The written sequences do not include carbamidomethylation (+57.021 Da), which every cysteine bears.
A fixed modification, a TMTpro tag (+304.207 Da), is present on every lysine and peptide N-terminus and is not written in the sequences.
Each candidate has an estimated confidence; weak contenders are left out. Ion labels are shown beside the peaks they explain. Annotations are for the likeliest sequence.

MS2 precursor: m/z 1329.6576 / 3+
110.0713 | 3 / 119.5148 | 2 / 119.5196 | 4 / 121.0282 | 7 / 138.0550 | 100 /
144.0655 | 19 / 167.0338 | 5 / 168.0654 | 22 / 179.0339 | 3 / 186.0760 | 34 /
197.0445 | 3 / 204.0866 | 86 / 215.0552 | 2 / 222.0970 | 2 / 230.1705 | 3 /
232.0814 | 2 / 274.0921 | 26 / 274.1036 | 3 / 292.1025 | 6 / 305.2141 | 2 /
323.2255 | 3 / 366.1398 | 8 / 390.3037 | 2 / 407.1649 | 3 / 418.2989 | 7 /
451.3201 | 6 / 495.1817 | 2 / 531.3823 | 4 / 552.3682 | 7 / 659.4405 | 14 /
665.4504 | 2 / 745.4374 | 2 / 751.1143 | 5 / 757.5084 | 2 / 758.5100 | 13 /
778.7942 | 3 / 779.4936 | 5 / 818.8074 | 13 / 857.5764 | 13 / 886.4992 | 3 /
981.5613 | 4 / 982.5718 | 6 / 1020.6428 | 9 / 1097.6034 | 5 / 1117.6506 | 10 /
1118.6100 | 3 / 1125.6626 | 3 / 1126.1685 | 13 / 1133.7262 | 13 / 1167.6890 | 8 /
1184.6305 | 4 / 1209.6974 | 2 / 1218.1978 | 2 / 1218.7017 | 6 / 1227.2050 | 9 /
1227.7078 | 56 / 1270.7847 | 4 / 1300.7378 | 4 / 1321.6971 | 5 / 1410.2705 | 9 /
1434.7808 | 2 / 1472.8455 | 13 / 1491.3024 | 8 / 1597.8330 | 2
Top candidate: not identified
Precursor neutral mass: 3985.951 Da

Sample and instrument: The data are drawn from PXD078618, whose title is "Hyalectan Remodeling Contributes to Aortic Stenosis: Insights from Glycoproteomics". Species of origin: Homo sapiens. Sample details: material: aortic valve leaflet; extract: guanidine HCl extract, glycopeptide enriched (HILIC-Z); multiplexed groups: control valve, noncalcified and calcified regions of diseased valve, pooled reference. The digestion used trypsin. Spectra were recorded on Orbitrap Ascend using HCD fragmentation.